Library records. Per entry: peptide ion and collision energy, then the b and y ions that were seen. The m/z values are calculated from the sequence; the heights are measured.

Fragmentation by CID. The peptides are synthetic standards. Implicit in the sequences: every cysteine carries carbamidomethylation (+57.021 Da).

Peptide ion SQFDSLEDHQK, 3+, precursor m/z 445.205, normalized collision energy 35
138.089 1 y2 2+
147.113 1 y1
206.619 1 y3 2+
216.098 10 b2
264.132 1 y4 2+
275.171 1 y2
328.654 1 y5 2+
363.166 1 b3
385.196 1 y6 2+
412.230 1 y3
428.712 6 y7 2+
478.193 1 b4
486.225 7 y8 2+
527.257 1 y4
530.223 1 b9 2+
559.759 100 y9 2+
565.225 1 b5
594.252 1 b10 2+
623.789 1 y10 2+
656.300 1 y5
678.309 1 b6
769.384 1 y6
807.352 1 b7
856.416 1 y7
922.379 1 b8
971.443 1 y8
1059.438 1 b9

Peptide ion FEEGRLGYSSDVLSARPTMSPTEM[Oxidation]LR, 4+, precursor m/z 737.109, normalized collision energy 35
218.123 1 y3 2+
277.118 6 b2
288.203 1 y2
310.145 1 b5 2+
333.168 1 y5 2+
366.687 1 b6 2+
381.694 12 y6 2+
395.198 1 b7 2+
406.161 2 b3
425.210 4 y7 2+
435.238 1 y3
445.557 1 y11 3+
463.182 2 b4
469.236 1 y12 3+
476.730 2 b8 2+
520.246 5 b9 2+
541.254 1 y9 2+
563.762 3 b10 2+
564.281 5 y4
568.964 2 y15 3+
589.781 11 y10 2+
589.960 11 b16 3+
607.306 1 y16 3+
619.283 4 b5
621.275 32 b11 2+
622.311 8 b17 3+
636.317 1 y17 3+
655.994 2 b18 3+
665.328 9 y18 3+
665.329 9 y5
667.831 5 y11 2+
670.810 50 b12 2+
699.674 8 b19 3+
703.350 34 y12 2+
719.682 16 y19 3+
727.352 19 b13 2+
728.685 35 b20 3+
732.367 1 b6
738.689 1 y20 3+
746.866 69 y13 2+
762.381 16 y6
770.868 12 b14 2+
776.384 2 y21 3+
789.389 2 b7
794.718 14 b22 3+
803.408 100 y14 2+
806.386 4 b15 2+
828.418 1 y22 3+
847.425 11 y23 3+
849.413 5 y7
852.942 23 y15 2+
884.437 21 b16 2+
886.744 2 b24 3+
890.439 74 y24 3+
910.456 16 y16 2+
924.439 2 b25 3+
933.453 8 y25 3+
952.452 6 b8
953.972 8 y17 2+
980.454 1 y8
983.487 4 b18 2+
997.488 8 y18 2+
1039.484 4 b9
1049.007 6 b19 2+
1081.502 1 y9
1092.523 16 b20 2+
1107.530 1 y20 2+
1126.516 1 b10
1164.072 1 y21 2+
1178.554 3 y10
1191.573 1 b22 2+
1241.543 4 b11
1270.633 1 y23 2+
1340.612 2 b12
1399.676 1 y25 2+
1405.693 1 y12
1453.696 1 b13

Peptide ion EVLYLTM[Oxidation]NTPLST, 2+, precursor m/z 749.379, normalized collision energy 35
229.118 6 b2
320.182 1 y3
342.202 26 b3
417.234 47 y4
505.266 18 b4
518.282 9 y5
618.350 62 b5
632.325 11 y6
719.397 29 b6
779.360 28 y7
866.433 11 b7
880.408 79 y8
980.476 11 b8
993.492 31 y9
1081.523 100 b9
1156.555 80 y10
1178.576 1 b10
1269.640 2 y11
1291.660 73 b11
1378.692 1 b12

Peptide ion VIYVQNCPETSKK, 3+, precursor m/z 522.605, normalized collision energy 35
213.160 10 b2
232.147 1 y4 2+
275.208 1 y2
345.195 1 y6 2+
362.240 1 y3
376.223 2 b3
425.210 1 y7 2+
463.287 1 y4
475.292 1 b4
482.232 1 y8 2+
546.261 2 y9 2+
592.330 1 y5
595.795 5 y10 2+
603.350 1 b5
677.327 100 y11 2+
689.383 1 y6
717.393 1 b6
733.869 6 y12 2+
849.413 1 y7
877.424 1 b7
963.456 1 y8
1091.515 1 y9
1103.519 1 b9

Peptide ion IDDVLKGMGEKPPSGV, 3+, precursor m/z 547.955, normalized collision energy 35
175.108 1 y2
229.118 10 b2
262.140 1 y3
344.145 5 b3
357.195 1 y7 2+
359.193 1 y4
371.211 1 b7 2+
385.706 2 y8 2+
443.214 5 b4
451.226 3 y9 2+
456.245 5 y5
465.242 3 b9 2+
479.737 2 y10 2+
543.784 1 y11 2+
556.298 1 b5
584.340 5 y6
593.810 1 b11 2+
600.326 29 y12 2+
642.337 1 b12 2+
649.860 15 y13 2+
684.393 4 b6
707.374 100 y14 2+
713.383 3 y7
734.379 4 b14 2+
741.414 2 b7
762.890 5 b15 2+
764.887 50 y15 2+
770.404 11 y8
872.455 2 b8
901.445 1 y9
929.476 1 b9
958.466 1 y10
1058.519 1 b10
1086.561 1 y11
1186.614 1 b11

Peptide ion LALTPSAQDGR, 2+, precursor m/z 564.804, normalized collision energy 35
175.119 1 y1
185.128 6 b2
232.140 3 y2
298.213 8 b3
317.151 1 y6 2+
347.167 1 y3
365.678 17 y7 2+
399.260 41 b4
416.201 8 y8 2+
472.743 14 y9 2+
475.226 2 y4
496.313 1 b5
508.262 1 y10 2+
546.263 2 y5
583.345 1 b6
633.295 3 y6
654.382 1 b7
730.348 100 y7
782.441 1 b8
831.396 21 y8
897.468 4 b9
944.480 7 y9
954.489 1 b10
1015.517 1 y10

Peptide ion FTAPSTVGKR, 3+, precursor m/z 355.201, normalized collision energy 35
152.111 1 y2 2+
175.119 2 y1
180.621 1 y3 2+
230.156 1 y4 2+
249.123 16 b2
303.214 1 y2
320.160 1 b3
324.195 1 y6 2+
360.235 2 y3
372.722 18 y7 2+
408.240 100 y8 2+
417.213 1 b4
458.764 22 y9 2+
459.304 12 y4
504.245 1 b5
560.352 1 y5
605.293 1 b6
647.383 1 y6
704.361 1 b7
744.436 1 y7

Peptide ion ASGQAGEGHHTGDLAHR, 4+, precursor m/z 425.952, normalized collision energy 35
156.593 1 y2 2+
159.076 6 b2
166.105 1 y4 3+
175.119 1 y1
192.111 1 y3 2+
216.098 1 b3
248.653 3 y4 2+
257.137 1 y7 3+
302.823 1 y8 3+
306.167 1 y5 2+
312.178 2 y2
334.677 1 y6 2+
344.156 2 b4
345.153 1 b11 3+
348.509 1 y9 3+
364.160 1 b12 3+
367.516 5 y10 3+
383.215 2 y3
398.173 1 b9 2+
402.503 1 b13 3+
410.531 6 y11 3+
415.194 3 b5
429.538 1 y12 3+
440.197 1 b14 3+
453.217 29 y13 3+
453.731 29 y8 2+
463.876 1 b15 3+
466.702 1 b10 2+
472.215 1 b6
495.903 5 y14 3+
496.299 5 y4
509.563 12 b16 3+
514.910 100 y15 3+
517.226 1 b11 2+
522.260 1 y9 2+
543.921 33 y16 3+
550.771 2 y10 2+
601.258 1 b7
603.250 3 b13 2+
611.326 1 y5
615.292 1 y11 2+
643.803 5 y12 2+
658.279 1 b8
659.792 1 b14 2+
668.347 1 y6
679.321 8 y13 2+
695.311 1 b15 2+
743.351 1 y14 2+
769.395 1 y7
906.454 1 y8

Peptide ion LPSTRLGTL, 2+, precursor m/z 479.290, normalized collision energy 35
211.144 7 b2
233.150 2 y2
278.166 1 b5 2+
280.182 1 y5 2+
290.171 1 y3
298.176 1 b3
363.219 1 b7 2+
374.222 2 y7 2+
399.224 4 b4
403.255 1 y4
413.743 13 b8 2+
422.748 100 y8 2+
555.325 3 b5
559.356 2 y5
660.404 3 y6
668.409 2 b6
725.430 1 b7
747.436 21 y7
826.478 3 b8
844.489 6 y8

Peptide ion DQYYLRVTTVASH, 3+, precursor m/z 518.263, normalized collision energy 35
156.077 3 y1
207.111 1 y4 2+
243.109 3 y2
244.093 16 b2
257.635 1 y5 2+
308.158 1 y6 2+
314.146 5 y3
407.156 8 b3
413.214 6 y4
420.206 7 b6 2+
435.743 11 y8 2+
469.740 5 b7 2+
492.285 50 y9 2+
520.264 1 b8 2+
570.219 6 b4
570.788 6 b9 2+
573.817 29 y10 2+
615.310 8 y6
620.322 2 b10 2+
655.349 82 y11 2+
655.841 100 b11 2+
683.304 3 b5
714.378 3 y7
719.378 4 y12 2+
839.405 1 b6
870.479 1 y8
938.473 1 b7
983.563 1 y9
1039.521 1 b8
1140.568 1 b9

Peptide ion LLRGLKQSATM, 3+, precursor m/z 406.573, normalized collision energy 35
150.058 17 y1
192.142 1 b3 2+
220.653 1 b4 2+
227.175 1 b2
251.106 11 y2
277.195 1 b5 2+
322.143 1 y3
333.168 1 y6 2+
341.242 4 b6 2+
383.277 2 b3
440.298 1 b4
448.787 2 b8 2+
484.306 27 b9 2+
496.271 3 y9 2+
534.830 100 b10 2+
537.234 1 y5
552.813 2 y10 2+
553.382 7 b5
665.329 1 y6
681.477 1 b6
809.536 1 b7
835.434 1 y8

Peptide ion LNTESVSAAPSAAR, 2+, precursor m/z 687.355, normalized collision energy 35
228.134 2 b2
246.156 2 y2
317.193 1 y3
322.180 1 y7 2+
329.182 3 b3
365.696 1 y8 2+
404.225 2 y4
415.230 1 y9 2+
458.225 5 b4
501.278 100 y5
523.267 1 y11 2+
545.257 4 b5
572.315 70 y6
630.813 1 y13 2+
643.352 30 y7
644.325 29 b6
730.384 87 y8
731.357 31 b7
802.394 13 b8
829.453 15 y9
873.431 24 b9
916.485 22 y10
970.484 3 b10
1045.527 5 y11
1057.516 1 b11
1128.553 2 b12
1146.575 7 y12
1199.590 2 b13